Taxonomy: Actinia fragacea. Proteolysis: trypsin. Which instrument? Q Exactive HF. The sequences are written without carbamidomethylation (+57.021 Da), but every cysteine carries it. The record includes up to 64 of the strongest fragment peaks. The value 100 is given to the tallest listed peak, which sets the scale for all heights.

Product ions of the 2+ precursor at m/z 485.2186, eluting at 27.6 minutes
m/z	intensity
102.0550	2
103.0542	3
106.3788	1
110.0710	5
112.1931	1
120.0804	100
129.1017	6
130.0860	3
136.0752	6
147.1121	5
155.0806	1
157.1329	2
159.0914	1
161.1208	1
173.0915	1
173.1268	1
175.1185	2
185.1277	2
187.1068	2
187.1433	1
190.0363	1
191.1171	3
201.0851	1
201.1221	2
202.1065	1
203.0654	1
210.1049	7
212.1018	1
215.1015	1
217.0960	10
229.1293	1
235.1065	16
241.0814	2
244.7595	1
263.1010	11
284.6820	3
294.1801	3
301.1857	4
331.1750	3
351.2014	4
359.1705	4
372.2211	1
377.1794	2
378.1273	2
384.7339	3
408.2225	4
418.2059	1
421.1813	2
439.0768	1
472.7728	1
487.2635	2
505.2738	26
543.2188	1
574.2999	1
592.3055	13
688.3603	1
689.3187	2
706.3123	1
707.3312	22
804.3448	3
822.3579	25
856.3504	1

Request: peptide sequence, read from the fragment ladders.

Precursor m/z = 485.2186, charge = 2+, neutral mass = 968.423 Da.

Stepping through the y ions from the C-terminus, beginning from water plus a proton (19.018):
y1 147.1121: +128.0943 = K
y2 294.1801: +147.0680 = F
y3 351.2014: +57.0213 = G
y4 408.2225: +57.0211 = G
y5 505.2738: +97.0513 = P
y6 592.3055: +87.0317 = S
y7 707.3312: +115.0257 = D
y8 822.3579: +115.0267 = D
Beyond the last y ion, up to the whole peptide (MH+): 147.07 = F

b ladder (N-terminus first), start = proton (1.007):
b2 263.1010: +262.0937 = a gap (could be D + F, or M + M, in either order)
b3 378.1273: +115.0263 = D

Peptide matched to the spectrum: FDDSPGGFK, computed mass 968.424 Da.

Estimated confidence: almost certain, 99%
Interpreted peaks:
| m/z | ion |
|---|---|
| 147.11 | y_1 |
| 294.18 | y_2 |
| 351.20 | y_3 |
| 408.22 | y_4 |
| 505.27 | y_5 |
| 592.31 | y_6 |
| 707.33 | y_7 |
| 822.36 | y_8 |
| 263.10 | b_2 |
| 378.13 | b_3 |
| 129.10 | y_1-H2O |
| 130.09 | y_1-NH3 |
| 574.30 | y_6-H2O |
| 689.32 | y_7-H2O |
| 804.34 | y_8-H2O |
| 235.11 | a_2 |
| 155.08 | int. PG |
| 203.07 | int. DS |
| 212.10 | int. PGG |
| 359.17 | int. PGGF |
| 120.08 | F immonium |